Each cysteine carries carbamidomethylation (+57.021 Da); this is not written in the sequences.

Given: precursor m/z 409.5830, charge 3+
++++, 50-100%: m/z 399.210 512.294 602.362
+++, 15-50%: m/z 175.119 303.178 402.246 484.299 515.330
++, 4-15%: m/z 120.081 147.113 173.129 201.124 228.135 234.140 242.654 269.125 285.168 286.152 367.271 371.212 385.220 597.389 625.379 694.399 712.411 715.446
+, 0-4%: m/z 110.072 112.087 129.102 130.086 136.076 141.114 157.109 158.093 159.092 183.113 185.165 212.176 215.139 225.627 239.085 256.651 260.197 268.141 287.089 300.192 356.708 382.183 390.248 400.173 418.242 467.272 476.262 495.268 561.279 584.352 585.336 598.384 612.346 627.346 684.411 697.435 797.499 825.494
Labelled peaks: {"imm(R-NH3)": 112.087, "y1-H2O": 157.109, "y1-NH3": 158.093, "int(LS-CO)": 173.129, "y1": 175.119, "int(LS-H2O)": 183.113, "int(LS)": 201.124, "int(NL)": 228.135, "b4(2+)": 256.651, "b2-NH3": 268.141, "b2": 285.168, "y2-NH3": 286.152, "int(SLV)": 300.192, "y2": 303.178, "b6(2+)": 356.708, "a3": 371.212, "b3-NH3": 382.183, "y3-NH3": 385.220, "b3": 399.210, "y3": 402.246, "a4": 484.299, "b4-NH3": 495.268, "b4": 512.294, "y4": 515.330, "y5-H2O": 584.352, "y5-NH3": 585.336, "y5": 602.362, "b5": 625.379, "a6": 684.411, "b6-H2O": 694.399, "y6-H2O": 697.435, "b6": 712.411, "y6": 715.446, "a7": 797.499, "b7": 825.494}
Assignment: RQNLLSLVQR, probability 0.99
PTMs: none
Calculated mass: 1225.7255 Da
Precursor mass error: +1.4 ppm
Intensity explained: 84%
Cleavages seen: 8 of 9
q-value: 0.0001
Source protein: ATP synthase subunit delta (atpH, A0A857DLY1)
Protein positions: 86-95
Protein's organism: Dehalobacter restrictus
Observed mass: 1225.727 Da
Stretches of unproven order: R1-Q2

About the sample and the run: The origin of the sample is Dehalobacter restrictus. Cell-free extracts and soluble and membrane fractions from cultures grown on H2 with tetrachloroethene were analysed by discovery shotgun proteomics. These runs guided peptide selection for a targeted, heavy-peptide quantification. Digested with trypsin. Mass spectrometer: Orbitrap Exploris 480. Fragmentation method: HCD.